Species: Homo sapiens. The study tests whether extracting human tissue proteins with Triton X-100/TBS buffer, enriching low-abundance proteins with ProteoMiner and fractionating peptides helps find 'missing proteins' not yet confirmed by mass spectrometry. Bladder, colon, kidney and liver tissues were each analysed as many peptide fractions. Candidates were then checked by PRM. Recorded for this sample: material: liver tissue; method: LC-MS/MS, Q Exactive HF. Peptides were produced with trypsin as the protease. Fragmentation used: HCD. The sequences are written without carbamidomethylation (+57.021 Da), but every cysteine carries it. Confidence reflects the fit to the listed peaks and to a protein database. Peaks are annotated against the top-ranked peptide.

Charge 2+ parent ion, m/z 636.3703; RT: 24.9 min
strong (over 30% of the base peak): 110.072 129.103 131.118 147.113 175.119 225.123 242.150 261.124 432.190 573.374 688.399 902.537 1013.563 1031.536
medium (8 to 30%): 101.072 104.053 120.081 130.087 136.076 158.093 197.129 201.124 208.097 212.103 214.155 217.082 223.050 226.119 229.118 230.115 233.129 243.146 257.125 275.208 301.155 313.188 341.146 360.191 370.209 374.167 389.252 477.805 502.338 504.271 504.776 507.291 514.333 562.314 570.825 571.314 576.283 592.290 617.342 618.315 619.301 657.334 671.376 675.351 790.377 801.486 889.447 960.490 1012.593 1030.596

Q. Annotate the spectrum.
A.
- 147.11: y1 +K
- 275.21: y2 +K
- 389.25: y3 +N
- 502.34: y4 +L
- 573.37: y5 +A
- 688.40: y6 +N(deam)
- 801.49: y7 +L
- 902.54: y8 +T
- 1030.60: y9 +Q
- 242.15: b2 +LQ
- 370.21: b3 +Q
- 129.10: y1-H2O
- 130.09: y1-NH3
- 671.38: y6-NH3
- 1012.59: y9-H2O
- 1013.56: y9-NH3
- 507.29: y9-NH3²⁺
- 570.83: y10-H2O²⁺
- 571.31: y10-NH3²⁺
- 225.12: b2-NH3
- 214.16: a2
- 101.07: imm. Q

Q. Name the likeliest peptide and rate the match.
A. LQQTLN(deam)ALNKK
Match confidence: 0.99
Further peaks fit a co-eluting peptide: LQAAVDGPMDKK, 2+, precursor 636.84. Ions: b3 313.19, y6 675.35, y7 790.38, y8 889.45, y9 960.49